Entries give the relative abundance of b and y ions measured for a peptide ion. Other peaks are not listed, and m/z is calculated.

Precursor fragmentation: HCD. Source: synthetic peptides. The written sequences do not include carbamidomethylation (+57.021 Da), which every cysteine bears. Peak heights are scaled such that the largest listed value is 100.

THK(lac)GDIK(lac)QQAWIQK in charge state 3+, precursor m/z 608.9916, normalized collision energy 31
138.0893 4 y2++
147.1128 100 y1
220.1186 2 b3++
239.1139 12 b2
275.1714 25 y2
306.1428 6 b5++
388.2554 3 y3
439.2299 9 b3
462.7429 23 b7++
496.2514 7 b4
526.7722 14 b8++
551.3062 2 y8++
574.3348 26 y4
590.8015 11 b9++
607.8482 1 y9++
611.2784 32 b5
645.3719 34 y5
719.3597 7 b11++
724.3624 29 b6
773.4304 51 y6
793.9305 3 y12++
901.4890 26 y7
924.4785 15 b7
1052.5371 9 b8
1101.6051 4 y8
1251.6328 11 b10

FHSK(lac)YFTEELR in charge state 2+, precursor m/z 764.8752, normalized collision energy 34
175.1190 73 y1
285.1346 60 b2
288.2030 19 y2
417.2456 11 y3
691.3409 12 y10++
735.3461 12 b5
794.4043 21 y6
957.4677 16 y7
1157.5837 18 y8
1244.6157 100 y9

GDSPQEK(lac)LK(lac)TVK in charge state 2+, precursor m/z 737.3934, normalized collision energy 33
147.1128 74 y1
173.0557 49 b2
246.1812 15 y2
347.2289 55 y3
485.1991 9 b5
547.3450 43 y4
607.8531 100 y9++
651.3692 8 y10++
660.4291 31 y5
860.5452 41 y6
989.5877 62 y7
1117.6464 32 y8
1214.6991 20 y9

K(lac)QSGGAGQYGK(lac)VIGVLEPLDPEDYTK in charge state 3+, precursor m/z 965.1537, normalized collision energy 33
147.1128 8 y1
329.1819 15 b2
411.2238 8 y3
416.2140 5 b3
473.2354 4 b4
526.2507 7 y4
539.2586 22 y9++
601.2940 6 b6
603.7798 27 y10++
603.7911 27 b11++
653.3253 11 b12++
655.2933 5 y5
738.3668 6 y13++
738.3781 6 b14++
752.3461 100 y6
786.3741 15 b8
867.3730 21 y7
949.4374 7 b9
1006.4589 14 b10
1077.5099 71 y9
1206.5525 44 y10
1206.5750 44 b11
1305.6433 19 b12
1319.6366 25 y11
1418.7050 7 y12
1418.7274 7 b13
1475.7264 21 y13
1475.7489 21 b14
1588.8104 8 y14

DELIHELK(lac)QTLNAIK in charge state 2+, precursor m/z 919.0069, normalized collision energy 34
147.1128 37 y1
245.0768 100 b2
260.1969 29 y2
331.2340 22 y3
358.1609 70 b3
445.2769 25 y4
471.2449 10 b4
525.7769 7 b8++
558.3610 7 y5
589.8062 3 b9++
608.3038 29 b5
640.3301 11 b10++
659.4086 16 y6
683.8881 45 y11++
737.3464 43 b6
740.4301 7 y12++
787.4672 15 y7
789.4121 16 b13++
850.4305 29 b7
987.5833 25 y8
1050.5466 34 b8
1100.6674 33 y9
1178.6052 23 b9
1229.7100 35 y10
1279.6528 14 b10
1366.7689 40 y11
1392.7369 5 b11
1506.7799 10 b12
1577.8170 9 b13

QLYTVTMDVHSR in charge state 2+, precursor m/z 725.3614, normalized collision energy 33
175.1190 11 y1
242.1499 26 b2
262.1510 9 y2
399.2099 12 y3
405.2133 16 b3
423.2003 4 y7++
472.7346 3 y8++
498.2783 39 y4
613.3052 19 y5
744.3458 24 y6
845.3934 100 y7
944.4619 50 y8
1045.5095 69 y9
1208.5729 91 y10
1321.6569 3 y11

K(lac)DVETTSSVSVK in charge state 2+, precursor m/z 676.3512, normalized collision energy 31
147.1128 57 y1
246.1812 9 y2
316.1503 100 b2
333.2133 24 y3
354.2003 5 y7++
373.6820 4 b6++
415.2187 63 b3
417.1980 20 b7++
432.2816 2 y4
510.2482 1 b9++
519.3137 10 y5
544.2613 24 b4
606.3457 7 y6
645.3090 5 b5
707.3934 13 y7
808.4411 41 y8
920.4207 33 b8
937.4836 36 y9
1036.5521 55 y10
1151.5790 18 y11

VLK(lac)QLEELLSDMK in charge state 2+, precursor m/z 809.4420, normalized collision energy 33
147.1128 17 y1
213.1598 22 b2
278.1533 43 y2
393.1802 17 y3
413.2758 57 b3
418.2151 3 y7++
480.2122 48 y4
541.3344 10 b4
593.2963 37 y5
654.4185 5 b5
703.3658 12 y11++
706.3804 24 y6
835.4230 31 y7
912.5037 9 b7
964.4656 57 y8
1025.5878 3 b8
1077.5497 100 y9
1205.6083 64 y10
1405.7244 35 y11
1518.8083 2 y12

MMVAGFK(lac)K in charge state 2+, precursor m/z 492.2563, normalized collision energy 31
147.1128 6 y1
263.0883 87 b2
311.6816 1 y5++
347.2289 49 y2
361.2158 3 y6++
362.1566 18 b3
419.2035 1 b7++
426.7360 1 y7++
433.1938 2 b4
490.2152 1 b5
494.2973 11 y3
551.3188 54 y4
622.3559 90 y5
637.2836 1 b6
721.4243 100 y6
852.4648 32 y7

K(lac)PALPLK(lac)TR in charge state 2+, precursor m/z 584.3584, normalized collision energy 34
175.1190 19 y1
276.1666 3 y2
298.1761 11 b2
343.7134 5 y5++
369.2133 44 b3
400.2554 3 y6++
476.2827 2 y3
482.2973 8 b4
484.3004 12 y8++
589.3668 3 y4
686.4196 100 y5
799.5036 21 y6
870.5407 38 y7
967.5935 45 y8